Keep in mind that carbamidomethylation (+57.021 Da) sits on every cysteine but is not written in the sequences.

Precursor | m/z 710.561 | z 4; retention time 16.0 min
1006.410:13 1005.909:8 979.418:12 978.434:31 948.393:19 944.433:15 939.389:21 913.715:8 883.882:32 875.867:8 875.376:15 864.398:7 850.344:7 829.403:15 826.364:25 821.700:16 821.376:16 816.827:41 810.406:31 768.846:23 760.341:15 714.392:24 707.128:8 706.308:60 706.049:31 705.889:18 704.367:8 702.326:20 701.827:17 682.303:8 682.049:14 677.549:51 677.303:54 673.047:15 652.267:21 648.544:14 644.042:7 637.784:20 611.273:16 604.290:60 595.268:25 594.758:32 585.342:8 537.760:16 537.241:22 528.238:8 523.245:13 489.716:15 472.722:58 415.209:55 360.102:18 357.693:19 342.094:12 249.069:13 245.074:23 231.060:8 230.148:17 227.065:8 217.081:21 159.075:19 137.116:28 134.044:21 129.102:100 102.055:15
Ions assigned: 604.29 is y10++ | 706.31 is parent-NH3++++ | 472.72 is b9++ | 415.21 is b8++ | 816.83 is b15++ | 594.76 is b11++ | 883.88 is y15++ | 706.05 is parent-H2O++++ | 978.43 is y8 | 826.36 is y14++ | 714.39 is b7 | 245.07 is internal ED | 768.85 is y13++ | 537.24 is b10++ | 134.04 is y1 | 939.39 is y16-H2O++ | 217.08 is internal DT | 652.27 is b12++ | 702.33 is y12-H2O++ | 357.69 is b7++ | 159.08 is b2 | 948.39 is y16++ | 360.10 is y3-H2O | 230.15 is internal TK | 821.38 is b22+++ | 944.43 is b9 | 102.06 is E immonium | 489.72 is y8++ | 760.34 is y13-NH3++ | 829.40 is b8 | 875.38 is y15-NH3++ | 1006.41 is y17++ isotope | 249.07 is y2 | 231.06 is y2-H2O | 1005.91 is y17++ | 585.34 is b6 | 528.24 is b10-H2O++ | 227.07 is internal ED-H2O | 864.40 is b23+++ | 850.34 is y7
Possible peptides:
* TGKRAAEDDEDDDVDTKKQKTDEDD (99%)
Elemental formula: C111H179N33O54
Calculated mass: 2838.2275 Da
Share of listed intensity explained: 63%
Protein: Prothymosin alpha (PTMA, P06454)
Position in protein: 87-111
Neutral mass: 2838.215 Da

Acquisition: The specimen is from Homo sapiens. Sample details: material: cell lysate; method: SILAC, Q Exactive; silac pair: MCF-10A vs MCF-7. Fragmentation | HCD.